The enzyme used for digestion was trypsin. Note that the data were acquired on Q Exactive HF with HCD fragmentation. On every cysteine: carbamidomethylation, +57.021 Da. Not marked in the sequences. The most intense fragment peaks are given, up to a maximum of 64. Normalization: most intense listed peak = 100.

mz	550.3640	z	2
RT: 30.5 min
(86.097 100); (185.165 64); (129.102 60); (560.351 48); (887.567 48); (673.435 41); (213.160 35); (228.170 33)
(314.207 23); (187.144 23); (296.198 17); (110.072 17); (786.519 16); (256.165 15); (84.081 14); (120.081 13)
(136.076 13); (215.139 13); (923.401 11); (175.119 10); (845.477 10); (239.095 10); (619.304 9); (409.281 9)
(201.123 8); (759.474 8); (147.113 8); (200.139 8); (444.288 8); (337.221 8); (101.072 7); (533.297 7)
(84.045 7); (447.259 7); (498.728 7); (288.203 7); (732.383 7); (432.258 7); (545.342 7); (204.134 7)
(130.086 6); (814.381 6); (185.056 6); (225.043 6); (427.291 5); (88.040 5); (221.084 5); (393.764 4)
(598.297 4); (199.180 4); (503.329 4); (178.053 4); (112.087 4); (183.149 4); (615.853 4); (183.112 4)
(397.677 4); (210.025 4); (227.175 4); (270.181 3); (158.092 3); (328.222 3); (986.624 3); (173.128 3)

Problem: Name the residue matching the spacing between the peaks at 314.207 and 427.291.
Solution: The separation is 113.084, consistent with leucine or isoleucine (L/I) at residue mass 113.084.

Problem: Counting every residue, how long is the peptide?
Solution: Number of residues: 10.

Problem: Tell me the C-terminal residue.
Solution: Lysine (K).

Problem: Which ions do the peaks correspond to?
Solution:
* 84.081 = Imm-K-17
* 86.097 = Imm-L/I
* 112.087 = Imm-R-17
* 129.102 = y(1)-18
* 130.086 = y(1)-17
* 147.113 = y(1)
* 173.128 = int. VT-28
* 183.112 = int. VT-18
* 185.165 = a(2)
* 187.144 = int. TL-28
* 199.180 = int. LL-28
* 201.123 = int. VT
* 213.160 = b(2)
* 215.139 = int. TL
* 227.175 = int. LL
* 296.198 = b(3)-18
* 314.207 = b(3)
* 328.222 = int. TLL
* 337.221 = y(6)^2
* 393.764 = y(7)^2
* 409.281 = b(4)-18
* 427.291 = b(4)
* 444.288 = y(8)^2
* 503.329 = y(4)
* 560.351 = y(5)
* 673.435 = y(6)
* 786.519 = y(7)
* 887.567 = y(8)

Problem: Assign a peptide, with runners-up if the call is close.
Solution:
1) IVTLLGSLRK - high

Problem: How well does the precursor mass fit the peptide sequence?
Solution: Computed m/z 550.3635, giving +0.9 ppm error.

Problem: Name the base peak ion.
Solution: It is Imm-L/I at m/z 86.097: the immonium ion of leucine or isoleucine.